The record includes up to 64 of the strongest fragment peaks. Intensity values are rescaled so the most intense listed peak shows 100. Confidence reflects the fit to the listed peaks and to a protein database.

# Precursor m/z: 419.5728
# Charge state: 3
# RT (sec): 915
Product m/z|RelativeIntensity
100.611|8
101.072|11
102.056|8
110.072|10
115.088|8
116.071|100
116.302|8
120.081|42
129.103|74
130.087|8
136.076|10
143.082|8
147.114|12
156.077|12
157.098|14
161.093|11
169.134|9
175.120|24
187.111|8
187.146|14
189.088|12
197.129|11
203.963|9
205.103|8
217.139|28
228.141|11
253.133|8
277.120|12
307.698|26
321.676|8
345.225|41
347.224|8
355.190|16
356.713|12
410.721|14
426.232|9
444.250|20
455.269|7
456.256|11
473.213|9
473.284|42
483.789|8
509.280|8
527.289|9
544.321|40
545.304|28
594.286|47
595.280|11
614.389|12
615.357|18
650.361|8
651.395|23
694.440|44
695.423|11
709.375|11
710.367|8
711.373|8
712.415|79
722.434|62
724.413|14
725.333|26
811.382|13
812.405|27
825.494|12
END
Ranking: {"TSDKLPAAQGLR": 0.99}
Modifications: none | Elemental formula: C53H93N17O18 | Share of listed intensity explained: 26% | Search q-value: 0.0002 | From protein: Sensory/regulatory protein RpfC (C3Y92_04155, A0A4P6HHJ7) | Residues: 2-13 | Precursor neutral mass: 1255.697 Da | Residues whose order the peaks leave open: T1-S2, D3-K4, G10-L11
Fragment assignments: 101.072: imm Q, 161.093: a2, 175.120: y1, 189.088: b2, 321.676: b6 2+, 345.225: y3, 356.713: y7 2+, 456.256: y4-NH3, 473.284: y4, 527.289: b5-H2O, 544.321: y5, 615.357: y6, 712.415: y7, 825.494: y8

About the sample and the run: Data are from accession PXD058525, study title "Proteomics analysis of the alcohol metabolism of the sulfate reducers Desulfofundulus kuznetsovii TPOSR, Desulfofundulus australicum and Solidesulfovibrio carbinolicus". Sample conditions: material: cells; genotype: wild type; treatment: electron donor: methanol; dose: 20 mM; medium: sulfate basal medium with cobalt and vitamin B12; time: mid-exponential phase. Protease: trypsin. Instrument: Orbitrap Exploris 480, HCD.